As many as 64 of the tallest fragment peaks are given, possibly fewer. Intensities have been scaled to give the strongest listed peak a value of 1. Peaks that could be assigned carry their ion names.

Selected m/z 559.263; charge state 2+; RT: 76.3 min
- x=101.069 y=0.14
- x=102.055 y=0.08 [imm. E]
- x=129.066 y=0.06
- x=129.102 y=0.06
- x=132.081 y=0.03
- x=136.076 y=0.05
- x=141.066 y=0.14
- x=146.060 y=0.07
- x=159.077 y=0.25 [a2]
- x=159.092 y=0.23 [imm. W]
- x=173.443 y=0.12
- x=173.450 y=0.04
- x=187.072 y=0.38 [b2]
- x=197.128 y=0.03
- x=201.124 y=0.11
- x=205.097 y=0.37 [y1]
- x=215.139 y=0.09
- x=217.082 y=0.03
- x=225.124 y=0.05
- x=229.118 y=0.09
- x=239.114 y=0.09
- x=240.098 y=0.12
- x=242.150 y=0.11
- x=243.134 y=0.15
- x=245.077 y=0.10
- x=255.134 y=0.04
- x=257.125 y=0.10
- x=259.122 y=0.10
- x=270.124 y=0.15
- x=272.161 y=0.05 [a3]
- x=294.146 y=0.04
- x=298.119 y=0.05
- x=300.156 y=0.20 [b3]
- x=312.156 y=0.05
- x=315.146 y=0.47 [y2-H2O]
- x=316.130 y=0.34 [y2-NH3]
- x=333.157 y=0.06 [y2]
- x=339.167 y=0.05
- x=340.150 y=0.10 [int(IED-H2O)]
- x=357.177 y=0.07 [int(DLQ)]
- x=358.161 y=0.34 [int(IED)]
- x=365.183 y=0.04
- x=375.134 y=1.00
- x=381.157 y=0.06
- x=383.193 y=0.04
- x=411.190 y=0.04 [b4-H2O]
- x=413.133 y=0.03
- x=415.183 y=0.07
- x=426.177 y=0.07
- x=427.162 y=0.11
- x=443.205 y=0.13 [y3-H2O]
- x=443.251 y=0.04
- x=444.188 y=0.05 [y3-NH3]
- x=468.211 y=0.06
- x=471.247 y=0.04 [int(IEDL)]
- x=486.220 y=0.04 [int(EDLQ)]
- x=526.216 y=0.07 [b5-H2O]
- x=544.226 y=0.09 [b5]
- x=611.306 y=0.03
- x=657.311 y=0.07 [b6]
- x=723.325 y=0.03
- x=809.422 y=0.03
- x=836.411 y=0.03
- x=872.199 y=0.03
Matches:
1. GEIEDLQQW: 99%
Intensity explained: 47% | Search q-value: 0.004 | Protein's organism: Homo sapiens | Neutral mass: 1116.511 Da

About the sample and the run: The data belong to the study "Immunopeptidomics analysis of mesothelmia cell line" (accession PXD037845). This sample is of Homo sapiens origin. The peptides were measured without protease digestion. Measured on Orbitrap Fusion.